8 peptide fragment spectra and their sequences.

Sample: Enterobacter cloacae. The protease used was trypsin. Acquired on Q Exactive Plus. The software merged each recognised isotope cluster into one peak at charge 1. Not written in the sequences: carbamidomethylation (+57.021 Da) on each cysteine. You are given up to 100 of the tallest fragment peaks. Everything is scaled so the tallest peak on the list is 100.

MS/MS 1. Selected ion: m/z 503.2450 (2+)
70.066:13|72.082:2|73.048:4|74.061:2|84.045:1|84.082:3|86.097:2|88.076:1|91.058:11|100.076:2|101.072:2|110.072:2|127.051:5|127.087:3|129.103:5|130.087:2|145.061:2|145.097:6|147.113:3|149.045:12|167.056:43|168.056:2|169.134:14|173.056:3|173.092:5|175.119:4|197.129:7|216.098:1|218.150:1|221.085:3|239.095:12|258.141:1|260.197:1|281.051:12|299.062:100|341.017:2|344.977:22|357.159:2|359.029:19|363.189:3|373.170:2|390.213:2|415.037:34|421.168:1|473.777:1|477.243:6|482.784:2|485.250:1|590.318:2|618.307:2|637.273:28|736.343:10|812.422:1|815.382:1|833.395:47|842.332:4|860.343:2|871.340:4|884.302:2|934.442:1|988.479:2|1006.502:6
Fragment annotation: 175.119 [y1], 390.213 [y4], 477.243 [y5], 637.273 [y6], 736.343 [y7], 833.395 [y8], 934.442 [y9], 173.092 [b2], 815.382 [y8-H2O], 145.097 [a2], 216.098 [internal-GSA], 357.159 [internal-PVC], 70.066 [imm(P)], 72.082 [imm(V)], 74.061 [imm(T)]
Rank 1: ATPVCSGSAR
Reliability: confident
Calculated monoisotopic mass: 1004.4709 Da
Intensity explained: 26%
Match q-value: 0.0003
Source protein: Phosphoenolpyruvate--protein phosphotransferase (ptsP, A0AAW6S5H9)
Location: 120-129

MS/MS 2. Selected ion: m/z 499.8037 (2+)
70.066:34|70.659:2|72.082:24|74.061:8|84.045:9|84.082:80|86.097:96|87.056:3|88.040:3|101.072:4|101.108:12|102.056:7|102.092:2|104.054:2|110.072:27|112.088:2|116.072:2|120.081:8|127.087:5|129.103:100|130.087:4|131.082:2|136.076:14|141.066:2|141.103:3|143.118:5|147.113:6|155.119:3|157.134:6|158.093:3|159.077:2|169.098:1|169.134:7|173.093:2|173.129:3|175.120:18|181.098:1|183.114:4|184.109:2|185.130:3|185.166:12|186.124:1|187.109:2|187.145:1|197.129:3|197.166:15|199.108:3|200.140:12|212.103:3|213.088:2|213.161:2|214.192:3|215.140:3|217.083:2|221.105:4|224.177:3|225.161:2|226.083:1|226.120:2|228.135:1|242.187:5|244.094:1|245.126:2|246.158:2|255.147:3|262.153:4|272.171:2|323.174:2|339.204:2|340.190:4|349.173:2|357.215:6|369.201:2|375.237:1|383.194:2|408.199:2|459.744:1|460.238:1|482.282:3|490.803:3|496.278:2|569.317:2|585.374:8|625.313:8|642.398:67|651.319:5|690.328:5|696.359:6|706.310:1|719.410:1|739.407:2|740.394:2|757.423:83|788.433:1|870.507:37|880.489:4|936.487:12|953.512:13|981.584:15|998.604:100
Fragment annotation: 175.120 [y1], 262.153 [y2], 375.237 [y3], 585.374 [y5], 642.398 [y6], 757.423 [y7], 870.507 [y8], 242.187 [b2], 357.215 [b3], 158.093 [y1-NH3], 245.126 [y2-NH3], 739.407 [y7-H2O], 740.394 [y7-NH3], 224.177 [b2-H2O], 225.161 [b2-NH3], 339.204 [b3-H2O], 340.190 [b3-NH3], 199.108 [b4-NH3²⁺], 101.108 [a1], 214.192 [a2], 490.803 [precursor-H2O²⁺], 998.604 [precursor], 383.194 [internal-IDGP], 70.066 [imm(P)], 84.082 [imm(K-NH3)], 86.097 [imm(L/I)], 88.040 [imm(D)], 112.088 [imm(R-NH3)]
Rank 1: KIDGPLISR
Reliability: confident
Calculated monoisotopic mass: 997.5920 Da
Intensity explained: 57%
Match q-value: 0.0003

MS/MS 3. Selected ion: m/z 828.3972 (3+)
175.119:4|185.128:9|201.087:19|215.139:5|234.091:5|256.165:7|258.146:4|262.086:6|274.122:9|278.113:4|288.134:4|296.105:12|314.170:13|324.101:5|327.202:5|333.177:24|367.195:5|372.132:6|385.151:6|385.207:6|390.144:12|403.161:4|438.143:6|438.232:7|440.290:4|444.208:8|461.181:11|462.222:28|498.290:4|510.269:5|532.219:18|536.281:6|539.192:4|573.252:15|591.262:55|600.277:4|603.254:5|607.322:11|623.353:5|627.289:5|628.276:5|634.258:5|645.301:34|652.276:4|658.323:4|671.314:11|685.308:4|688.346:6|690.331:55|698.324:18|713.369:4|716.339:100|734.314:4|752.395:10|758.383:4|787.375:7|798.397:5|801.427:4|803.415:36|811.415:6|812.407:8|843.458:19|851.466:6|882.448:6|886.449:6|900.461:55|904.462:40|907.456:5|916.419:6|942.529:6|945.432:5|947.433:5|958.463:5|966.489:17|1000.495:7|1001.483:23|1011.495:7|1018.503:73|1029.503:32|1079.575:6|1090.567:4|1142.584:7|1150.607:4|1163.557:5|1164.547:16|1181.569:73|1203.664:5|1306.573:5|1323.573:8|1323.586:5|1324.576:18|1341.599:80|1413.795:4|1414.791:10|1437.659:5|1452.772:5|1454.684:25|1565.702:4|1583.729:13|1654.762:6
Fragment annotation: 333.177 [y3], 462.222 [y4], 591.262 [y5], 690.331 [y6], 803.415 [y7], 904.462 [y8], 1018.503 [y9], 1181.569 [y10], 1341.599 [y11], 1454.684 [y12], 1583.729 [y13], 1654.762 [y14], 262.086 [b2], 390.144 [b3], 461.181 [b4], 532.219 [b5], 645.301 [b6], 716.339 [b7], 900.461 [b9], 1029.503 [b10], 1142.584 [b11], 258.146 [y2-H2O], 444.208 [y4-H2O], 573.252 [y5-H2O], 886.449 [y8-H2O], 1000.495 [y9-H2O], 1001.483 [y9-NH3], 1163.557 [y10-H2O], 1164.547 [y10-NH3], 1323.586 [y11-H2O], 1324.576 [y11-NH3], 1437.659 [y12-NH3], 1565.702 [y13-H2O], 372.132 [b3-H2O], 627.289 [b6-H2O], 628.276 [b6-NH3], 698.324 [b7-H2O], 811.415 [b8-H2O], 882.448 [b9-H2O], 1011.495 [b10-H2O], 234.091 [a2], 688.346 [a7], 185.128 [internal-AL], 201.087 [internal-AE], 215.139 [internal-TL], 256.165 [internal-AAL], 274.122 [internal-LC], 278.113 [internal-YN], 296.105 [internal-CY-CO], 314.170 [internal-LAE], 324.101 [internal-CY], 327.202 [internal-AALA], 385.151 [internal-ELC-H2O], 385.207 [internal-ALAE], 403.161 [internal-ELC], 438.143 [internal-CYN], 539.192 [internal-CYNT]
Rank 1: CTQAALALAELCYNTLVEEGEK
Reliability: confident
Calculated monoisotopic mass: 2482.1720 Da
Intensity explained: 80%
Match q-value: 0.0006

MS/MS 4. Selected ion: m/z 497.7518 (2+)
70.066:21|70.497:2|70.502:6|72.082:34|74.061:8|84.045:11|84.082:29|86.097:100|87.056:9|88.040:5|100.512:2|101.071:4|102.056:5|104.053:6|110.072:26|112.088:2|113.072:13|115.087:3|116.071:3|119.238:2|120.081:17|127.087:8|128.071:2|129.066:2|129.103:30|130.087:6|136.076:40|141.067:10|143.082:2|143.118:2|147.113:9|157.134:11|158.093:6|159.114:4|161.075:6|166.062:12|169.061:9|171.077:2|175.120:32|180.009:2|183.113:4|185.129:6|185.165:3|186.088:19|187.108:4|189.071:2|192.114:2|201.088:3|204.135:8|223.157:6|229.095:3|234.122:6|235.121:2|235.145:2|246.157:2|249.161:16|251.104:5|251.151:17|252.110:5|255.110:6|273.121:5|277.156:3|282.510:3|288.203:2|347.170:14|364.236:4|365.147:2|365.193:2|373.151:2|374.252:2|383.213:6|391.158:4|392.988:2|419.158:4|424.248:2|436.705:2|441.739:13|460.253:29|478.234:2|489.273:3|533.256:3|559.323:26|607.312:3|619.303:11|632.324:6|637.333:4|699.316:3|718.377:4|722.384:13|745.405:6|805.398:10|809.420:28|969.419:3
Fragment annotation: 175.120 [y1], 347.170 [y3], 460.253 [y4], 559.323 [y5], 722.384 [y6], 809.420 [y7], 186.088 [b2], 273.121 [b3], 169.061 [b2-NH3], 255.110 [b3-H2O], 419.158 [b4-NH3], 158.093 [a2], 251.104 [internal-SY], 365.147 [internal-NSY], 72.082 [imm(V)], 86.097 [imm(L/I)], 87.056 [imm(N)], 88.040 [imm(D)], 112.088 [imm(R-NH3)], 136.076 [imm(Y)]
Rank 1: ANSYVIGDR
Reliability: confident
Calculated monoisotopic mass: 993.4880 Da
Intensity explained: 45%
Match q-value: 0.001
Source protein: Histidine biosynthesis bifunctional protein HisB (hisB, A0A1B3F2T3)
Location: 123-131

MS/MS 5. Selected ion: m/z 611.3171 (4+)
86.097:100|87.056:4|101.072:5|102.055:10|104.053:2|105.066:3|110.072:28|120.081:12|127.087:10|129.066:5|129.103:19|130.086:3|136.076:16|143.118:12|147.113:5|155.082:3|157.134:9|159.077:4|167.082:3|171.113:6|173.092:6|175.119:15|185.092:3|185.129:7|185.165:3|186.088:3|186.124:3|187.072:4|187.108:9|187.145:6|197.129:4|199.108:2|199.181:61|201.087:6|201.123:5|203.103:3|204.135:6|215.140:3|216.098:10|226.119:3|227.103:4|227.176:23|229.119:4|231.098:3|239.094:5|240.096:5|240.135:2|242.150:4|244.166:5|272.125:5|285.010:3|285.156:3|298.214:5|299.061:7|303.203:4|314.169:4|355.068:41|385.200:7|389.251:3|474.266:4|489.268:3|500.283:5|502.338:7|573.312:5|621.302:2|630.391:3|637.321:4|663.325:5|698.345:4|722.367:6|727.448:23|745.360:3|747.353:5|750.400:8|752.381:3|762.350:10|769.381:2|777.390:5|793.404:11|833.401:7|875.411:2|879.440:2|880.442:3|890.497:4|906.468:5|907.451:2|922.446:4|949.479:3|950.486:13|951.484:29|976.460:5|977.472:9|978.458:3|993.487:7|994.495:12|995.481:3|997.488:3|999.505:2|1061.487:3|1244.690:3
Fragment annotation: 175.119 [y1], 389.251 [y3], 502.338 [y4], 630.391 [y5], 727.448 [y6], 890.497 [y7], 1244.690 [y10], 500.283 [b4], 762.350 [b6], 1061.487 [b9], 186.124 [y3-H2O²⁺], 698.345 [b6-CH4SO], 769.381 [b7-CH4SO], 86.097 [imm(L/I)], 101.072 [imm(Q)], 102.055 [imm(E)], 104.053 [imm(M)], 110.072 [imm(H)], 136.076 [imm(Y)]
Rank 1: RETLM(+15.99)DAVEHPEKYPQLTIR
Reliability: confident
Calculated monoisotopic mass: 2441.2373 Da
Intensity explained: 31%
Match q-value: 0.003
Source protein: Autonomous glycyl radical cofactor (grcA, A0A7H8UED2)
Location: 80-99

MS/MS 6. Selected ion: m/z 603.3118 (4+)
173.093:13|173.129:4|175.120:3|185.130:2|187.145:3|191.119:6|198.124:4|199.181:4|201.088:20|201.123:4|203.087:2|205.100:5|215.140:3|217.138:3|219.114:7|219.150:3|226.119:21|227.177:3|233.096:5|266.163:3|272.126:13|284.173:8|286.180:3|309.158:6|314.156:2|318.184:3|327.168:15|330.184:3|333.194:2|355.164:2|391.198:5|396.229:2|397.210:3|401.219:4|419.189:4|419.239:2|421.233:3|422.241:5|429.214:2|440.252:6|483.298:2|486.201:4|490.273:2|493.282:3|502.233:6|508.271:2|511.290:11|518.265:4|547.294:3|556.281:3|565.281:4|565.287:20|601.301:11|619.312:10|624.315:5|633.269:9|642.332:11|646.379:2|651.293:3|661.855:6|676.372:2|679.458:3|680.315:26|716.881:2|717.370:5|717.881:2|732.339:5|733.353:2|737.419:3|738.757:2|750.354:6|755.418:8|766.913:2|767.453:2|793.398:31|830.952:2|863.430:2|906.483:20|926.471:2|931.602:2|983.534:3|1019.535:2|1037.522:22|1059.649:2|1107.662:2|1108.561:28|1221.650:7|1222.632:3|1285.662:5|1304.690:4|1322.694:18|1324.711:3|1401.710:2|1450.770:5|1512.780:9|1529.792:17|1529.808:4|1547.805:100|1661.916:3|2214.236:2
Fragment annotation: 284.173 [y2], 421.233 [y3], 508.271 [y4], 565.281 [y5], 680.315 [y6], 793.398 [y7], 906.483 [y8], 1037.522 [y9], 1108.561 [y10], 1221.650 [y11], 1322.694 [y12], 661.855 [y12²⁺], 1547.805 [y14], 830.952 [y15²⁺], 201.088 [b2], 272.126 [b3], 419.189 [b4], 518.265 [b5], 619.312 [b6], 750.354 [b7], 863.430 [b8], 266.163 [y2-H2O], 1304.690 [y12-H2O], 716.881 [y13-H2O²⁺], 717.370 [y13-NH3²⁺], 1529.792 [y14-H2O], 601.301 [b6-H2O], 732.339 [b7-H2O], 1285.662 [b12-NH3], 173.093 [a2], 391.198 [a4], 173.129 [internal-VT-CO], 185.130 [internal-LA], 187.145 [internal-TL-CO], 191.119 [internal-AF-CO], 198.124 [internal-PQ-CO], 199.181 [internal-II-CO], 201.123 [internal-VT], 203.087 [internal-AM], 205.100 [internal-TM-CO], 215.140 [internal-TL], 219.114 [internal-AF], 226.119 [internal-PQ], 227.177 [internal-II], 233.096 [internal-TM], 286.180 [internal-TLA], 309.158 [internal-PQT-H2O], 318.184 [internal-AFV], 327.168 [internal-PQT], 440.252 [internal-LPQT], 511.290 [internal-PQTLA], 642.332 [internal-PQTLAM]
Rank 1: AEAFVTMLPQTLAMIIDGSHHK
Reliability: confident
Calculated monoisotopic mass: 2409.2185 Da
Intensity explained: 77%
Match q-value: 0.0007
Source protein: Cyclic pyranopterin monophosphate synthase (moaC, A0A7H8UJ11)
Location: 30-51

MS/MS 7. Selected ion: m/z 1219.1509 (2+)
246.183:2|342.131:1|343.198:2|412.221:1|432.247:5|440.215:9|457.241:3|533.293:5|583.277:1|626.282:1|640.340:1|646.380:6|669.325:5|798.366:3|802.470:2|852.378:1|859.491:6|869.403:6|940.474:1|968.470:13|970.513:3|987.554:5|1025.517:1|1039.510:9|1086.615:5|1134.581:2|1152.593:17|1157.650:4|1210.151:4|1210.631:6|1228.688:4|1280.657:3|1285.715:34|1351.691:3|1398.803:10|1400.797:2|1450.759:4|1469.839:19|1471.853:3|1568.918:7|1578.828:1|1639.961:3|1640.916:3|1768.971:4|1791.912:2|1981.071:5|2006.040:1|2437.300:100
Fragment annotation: 246.183 [y2], 432.247 [y4], 533.293 [y5], 646.380 [y6], 802.470 [y8], 859.491 [y9], 987.554 [y10], 1086.615 [y11], 1157.650 [y12], 1228.688 [y13], 1285.715 [y14], 1398.803 [y15], 1469.839 [y16], 1568.918 [y17], 1639.961 [y18], 1768.971 [y19], 1981.071 [y21], 343.198 [b3], 457.241 [b4], 669.325 [b6], 798.366 [b7], 869.403 [b8], 968.470 [b9], 1039.510 [b10], 1152.593 [b11], 1280.657 [b13], 1351.691 [b14], 1450.759 [b15], 1578.828 [b16], 1791.912 [b19], 2006.040 [b21], 970.513 [y10-NH3], 440.215 [b4-NH3], 852.378 [b8-NH3], 1134.581 [b11-H2O], 940.474 [a9], 1210.151 [precursor-H2O²⁺], 1210.631 [precursor-NH3²⁺], 2437.300 [precursor], 342.131 [internal-PDE], 583.277 [internal-PDEAVA]
Rank 1: KDVNPDEAVAIGAAVQGGVLTGEVK
Reliability: confident
Calculated monoisotopic mass: 2436.2860 Da
Intensity explained: 96%
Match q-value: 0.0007
Source protein: Chaperone protein DnaK (dnaK, A0A156Q0I9)
Location: 363-387

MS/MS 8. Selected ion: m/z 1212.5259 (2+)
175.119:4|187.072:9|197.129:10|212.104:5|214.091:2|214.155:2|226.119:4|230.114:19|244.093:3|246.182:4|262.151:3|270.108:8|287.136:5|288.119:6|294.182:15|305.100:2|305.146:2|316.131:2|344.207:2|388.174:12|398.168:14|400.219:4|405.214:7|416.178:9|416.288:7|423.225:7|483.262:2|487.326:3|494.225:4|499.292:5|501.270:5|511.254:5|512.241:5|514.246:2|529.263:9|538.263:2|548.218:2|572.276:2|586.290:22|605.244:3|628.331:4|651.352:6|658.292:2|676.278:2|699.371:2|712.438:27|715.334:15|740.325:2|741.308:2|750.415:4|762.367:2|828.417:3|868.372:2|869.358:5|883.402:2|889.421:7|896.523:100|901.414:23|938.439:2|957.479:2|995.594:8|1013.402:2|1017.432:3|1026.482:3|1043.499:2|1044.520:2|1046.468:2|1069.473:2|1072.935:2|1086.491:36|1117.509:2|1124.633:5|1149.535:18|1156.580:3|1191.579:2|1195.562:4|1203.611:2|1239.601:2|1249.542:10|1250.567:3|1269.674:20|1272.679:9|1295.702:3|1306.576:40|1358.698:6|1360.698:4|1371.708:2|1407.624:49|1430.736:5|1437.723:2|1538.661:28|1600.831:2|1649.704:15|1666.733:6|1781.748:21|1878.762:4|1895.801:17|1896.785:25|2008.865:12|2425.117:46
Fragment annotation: 294.182 [y2], 423.225 [y3], 586.290 [y4], 715.334 [y5], 901.414 [y6], 1086.491 [y8], 1249.542 [y9], 1306.576 [y10], 1407.624 [y11], 1538.661 [y12], 1666.733 [y13], 1781.748 [y14], 1895.801 [y15], 2008.865 [y16], 187.072 [b2], 288.119 [b3], 416.178 [b4], 529.263 [b5], 1017.432 [b9], 405.214 [y3-H2O], 883.402 [y6-H2O], 1069.473 [y8-NH3], 1649.704 [y13-NH3], 1878.762 [y15-NH3], 270.108 [b3-H2O], 398.168 [b4-H2O], 511.254 [b5-H2O], 512.241 [b5-NH3], 740.325 [b7-H2O], 741.308 [b7-NH3], 868.372 [b8-H2O], 869.358 [b8-NH3], 501.270 [a5], 212.104 [internal-TQ-H2O], 230.114 [internal-TQ], 244.093 [internal-DQ], 316.131 [internal-WE]
Rank 1: GETQINDQMTGYGQWEYEFK
Reliability: confident
Calculated monoisotopic mass: 2423.0376 Da
Intensity explained: 50%
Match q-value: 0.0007